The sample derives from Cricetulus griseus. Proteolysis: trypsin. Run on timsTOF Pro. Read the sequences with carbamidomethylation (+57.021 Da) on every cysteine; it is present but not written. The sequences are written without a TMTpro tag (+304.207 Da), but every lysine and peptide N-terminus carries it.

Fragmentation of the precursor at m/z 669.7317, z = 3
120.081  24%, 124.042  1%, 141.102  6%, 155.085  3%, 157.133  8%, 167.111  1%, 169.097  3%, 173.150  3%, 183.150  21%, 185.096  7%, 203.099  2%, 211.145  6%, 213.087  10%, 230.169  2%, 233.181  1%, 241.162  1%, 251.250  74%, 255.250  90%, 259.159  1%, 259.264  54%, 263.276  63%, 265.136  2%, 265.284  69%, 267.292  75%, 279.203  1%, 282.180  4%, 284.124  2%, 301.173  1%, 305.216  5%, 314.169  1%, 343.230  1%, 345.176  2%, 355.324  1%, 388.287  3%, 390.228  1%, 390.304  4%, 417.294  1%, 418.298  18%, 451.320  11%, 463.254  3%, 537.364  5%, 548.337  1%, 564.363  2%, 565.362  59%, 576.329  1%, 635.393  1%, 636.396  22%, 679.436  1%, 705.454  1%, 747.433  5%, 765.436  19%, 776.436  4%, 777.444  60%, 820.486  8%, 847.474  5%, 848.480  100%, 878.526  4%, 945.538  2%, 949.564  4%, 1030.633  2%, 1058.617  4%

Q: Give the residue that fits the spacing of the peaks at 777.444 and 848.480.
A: Gap 71.036: alanine (A), residue mass 71.037.

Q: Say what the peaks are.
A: 120.08 -> Imm-F; 282.18 -> APL internal; 284.12 -> PDA internal; 305.22 -> whole tag; 314.17 -> ALE internal; 390.30 -> a1; 418.30 -> b1; 451.32 -> y1; 537.36 -> a2; 548.34 -> y2-17; 565.36 -> b2; 636.40 -> y3; 747.43 -> y4-18; 765.44 -> y4; 777.44 -> b4; 820.49 -> a5; 848.48 -> b5; 878.53 -> y5; 945.54 -> b6; 949.56 -> y6; 1058.62 -> b7

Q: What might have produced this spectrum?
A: LFPDAPLALEANK - 0.99

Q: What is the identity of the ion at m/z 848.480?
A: The peak at m/z 848.480 is b5: the first 5 residues (LFPDA), charge 1+.